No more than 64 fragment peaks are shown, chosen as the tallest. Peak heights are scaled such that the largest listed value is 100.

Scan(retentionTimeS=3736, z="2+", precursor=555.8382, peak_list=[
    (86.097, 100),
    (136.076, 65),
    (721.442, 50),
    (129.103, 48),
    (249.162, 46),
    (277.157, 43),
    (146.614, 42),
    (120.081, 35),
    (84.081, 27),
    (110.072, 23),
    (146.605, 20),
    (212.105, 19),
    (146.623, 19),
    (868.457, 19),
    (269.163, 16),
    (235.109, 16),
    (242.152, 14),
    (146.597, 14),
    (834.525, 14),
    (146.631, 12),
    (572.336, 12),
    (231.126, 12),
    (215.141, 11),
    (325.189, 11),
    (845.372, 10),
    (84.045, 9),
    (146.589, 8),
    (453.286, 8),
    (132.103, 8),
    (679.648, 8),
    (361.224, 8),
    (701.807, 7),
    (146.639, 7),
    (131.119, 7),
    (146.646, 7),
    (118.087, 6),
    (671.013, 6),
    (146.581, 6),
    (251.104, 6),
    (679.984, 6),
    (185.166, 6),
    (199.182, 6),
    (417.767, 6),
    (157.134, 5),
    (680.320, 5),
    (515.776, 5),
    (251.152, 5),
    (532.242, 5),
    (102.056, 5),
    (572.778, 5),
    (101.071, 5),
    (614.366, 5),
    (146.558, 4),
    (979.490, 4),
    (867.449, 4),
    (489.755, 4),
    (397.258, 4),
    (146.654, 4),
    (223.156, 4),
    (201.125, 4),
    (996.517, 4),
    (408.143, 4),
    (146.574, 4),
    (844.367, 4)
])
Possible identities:
1. YLIPNIKHL | 0.99
Modifications: none; Molecular formula: C54H87N13O12; Calculated mass: 1109.6597 Da; Protein: DmX-like protein 2 (DMXL2, Q8TDJ6); Location: 1160-1168; Protein's organism: Homo sapiens
Annotated peaks: immonium K-NH3 at 84.081 | immonium L/I at 86.097 | immonium H at 110.072 | y1 at 132.103 | immonium Y at 136.076 | int. PN at 212.105 | a2 at 249.162 | y2-H2O at 251.152 | y2 at 269.163 | b2 at 277.157 | int. IPN at 325.189 | y6 2+ at 361.224 | y3 at 397.258 | y7 2+ at 417.767 | int. PNIK at 453.286 | y6 at 721.442 | y7 at 834.525

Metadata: The biological source of the sample is Homo sapiens. Experimental condition: run type: fraction series; strain: SK-N-MC expressing HLA-A*02:01; material: cells; health: Ewing sarcoma; treatment: interferon gamma; dose: 100 IU/mL; time: 24 h; extract: HLA class I peptides (bb7.2 immunoprecipitation); fraction: 9. No protease digestion was performed before the peptides were measured. For these measurements the instrument was Orbitrap Fusion and fragmentation was done by HCD.